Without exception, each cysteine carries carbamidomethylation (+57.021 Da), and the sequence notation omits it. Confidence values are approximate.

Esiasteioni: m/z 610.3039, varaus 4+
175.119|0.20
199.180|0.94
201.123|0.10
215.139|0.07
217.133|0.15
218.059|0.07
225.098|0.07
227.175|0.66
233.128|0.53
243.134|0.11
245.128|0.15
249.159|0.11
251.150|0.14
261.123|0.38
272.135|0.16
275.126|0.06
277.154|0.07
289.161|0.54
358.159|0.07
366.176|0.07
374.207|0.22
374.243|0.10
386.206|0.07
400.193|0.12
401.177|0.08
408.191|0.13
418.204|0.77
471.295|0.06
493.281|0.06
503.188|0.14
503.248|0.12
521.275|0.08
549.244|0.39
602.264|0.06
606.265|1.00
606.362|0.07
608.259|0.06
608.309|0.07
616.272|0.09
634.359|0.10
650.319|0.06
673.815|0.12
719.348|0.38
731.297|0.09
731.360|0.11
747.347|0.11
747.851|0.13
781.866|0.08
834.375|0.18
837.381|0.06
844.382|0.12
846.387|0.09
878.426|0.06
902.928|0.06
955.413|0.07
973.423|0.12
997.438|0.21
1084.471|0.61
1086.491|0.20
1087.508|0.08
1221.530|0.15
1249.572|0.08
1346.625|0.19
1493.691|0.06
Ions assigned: 175.119 y1 +R, 289.161 y2 +N, 418.204 y3 +E, 549.244 y4 +M, 275.126 y4^2, 606.265 y5 +G, 719.348 y6 +L, 834.375 y7 +D, 997.438 y8 +Y, 1084.471 y9 +S, 1221.530 y10 +H, 781.866 y13^2 +LDL, 846.387 y14^2 +E, 902.928 y15^2 +L, 227.175 b2 +LI, 374.243 b3 +F, 471.295 b4 +P, 634.359 b5 +Y, 272.135 y2-NH3, 400.193 y3-H2O, 401.177 y3-NH3, 602.264 y10-H2O^2, 837.381 y14-H2O^2, 199.180 a2, 606.362 a5, 215.139 internal LE-CO, 217.133 internal FP-CO, 225.098 internal HS, 233.128 internal PY-CO, 243.134 internal LE, 245.128 internal FP, 249.159 internal YL-CO, 251.150 internal LH, 261.123 internal PY, 277.154 internal YL, 358.159 internal ELD, 366.176 internal DLH, 374.207 internal PYL, 408.191 internal FPY, 503.188 internal HSYD, 503.248 internal PYLE, 521.275 internal IFPY, 731.360 internal PYLELD
Candidate peptides: {"LIFPYLELDLHSYDLGMENR": 0.90}
Mods: none
Monoisotopic mass: 2437.1988 Da
Matched intensity: 83%
Observed mass: 2437.186 Da
Order not shown by the fragments: L8-L10

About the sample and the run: Sample origin: Dicentrarchus labrax. Sample details: material: liver; time: 85 days of feeding. Digestion was done with trypsin. Recorded on Q Exactive.